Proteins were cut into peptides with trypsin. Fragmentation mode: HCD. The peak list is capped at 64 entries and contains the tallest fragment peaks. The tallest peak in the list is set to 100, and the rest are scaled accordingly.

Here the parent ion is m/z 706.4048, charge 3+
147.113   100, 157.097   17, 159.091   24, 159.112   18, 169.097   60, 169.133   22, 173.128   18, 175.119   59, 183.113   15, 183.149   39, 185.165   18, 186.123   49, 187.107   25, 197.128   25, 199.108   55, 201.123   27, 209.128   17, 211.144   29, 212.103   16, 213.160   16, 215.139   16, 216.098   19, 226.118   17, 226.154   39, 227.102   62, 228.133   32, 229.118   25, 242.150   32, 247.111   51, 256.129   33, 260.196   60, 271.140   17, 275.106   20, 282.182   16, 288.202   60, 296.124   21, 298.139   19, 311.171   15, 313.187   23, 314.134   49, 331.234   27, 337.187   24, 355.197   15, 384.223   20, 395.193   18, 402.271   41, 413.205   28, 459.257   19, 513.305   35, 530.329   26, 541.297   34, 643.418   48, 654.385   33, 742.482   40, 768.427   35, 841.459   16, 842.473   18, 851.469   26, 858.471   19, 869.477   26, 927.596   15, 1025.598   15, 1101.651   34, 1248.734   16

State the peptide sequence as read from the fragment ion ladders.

The precursor's neutral mass is 2116.193 Da, given m/z 706.4048 and charge 3+.

From the C-terminus, the y series, with water plus one proton (19.018) as its origin:
y1 147.113: +128.095 = K
y2 260.196: +113.083 = L/I
y3 331.234: +71.038 = A
y4 402.271: +71.037 = A
y5 530.329: +128.058 = Q
y6 643.418: +113.089 = L/I
y7 742.482: +99.064 = V
y8 927.596: +185.114 = K(+57.02)
y10 1101.651: +174.055 = maybe S + S
y11 1248.734: +147.083 = F
Last y -> MH+ (whole peptide): 868.47 = residues not identified by this step

Take a proton (1.007) as the start and read the b series from the N-terminus:
b2 226.154: +225.147 = tentatively K + P, order unknown
b3 355.197: +129.043 = E
b5 541.297: +186.100 = tentatively S + V, order unknown
b6 654.385: +113.088 = L/I
b7 768.427: +114.042 = N
b8 869.477: +101.050 = T

That gives (225.147 Da)E(186.100 Da)LNTF(174.055 Da)K(+57.02)VLQAALK; these steps do not settle the rest. I and L are not distinguished.

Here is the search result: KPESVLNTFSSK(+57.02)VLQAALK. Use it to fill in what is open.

KP accounts for the 225.147 gap (calc. 225.148).
SV accounts for the 186.100 gap (calc. 186.100).
SS accounts for the 174.055 gap (calc. 174.064).
Calculated mass 2116.189 Da; observed 2116.193 Da.

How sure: very likely, 90%
Peaks accounted for: 147.11 y1, 227.10 int. PE, 260.20 y2, 169.10 b3-18^2+, 199.11 int. PE-28, 314.13 int. PES, 643.42 y6, 402.27 y4, 742.48 y7, 226.15 b2, 513.31 y5-17, 768.43 b7, 541.30 b5, 1101.65 y10, 654.39 b6, 228.13 int. LN, 242.15 int. LQ, 413.21 int. PESV, 331.23 y3, 869.48 b8, 530.33 y5, 851.47 b8-18, 187.11 int. SV, 337.19 b3-18, 313.19 int. LQA, 296.12 int. PES-18, 384.22 int. LQAA, 858.47 b15^2+, 216.10 int. NT, 459.26 int. SSK(+57.02)V, 159.11 int. SV-28, 185.17 int. VL-28, 271.14 int. QAA, 209.13 b2-17, 213.16 int. VL, 1248.73 y11, 927.60 y8, 355.20 b3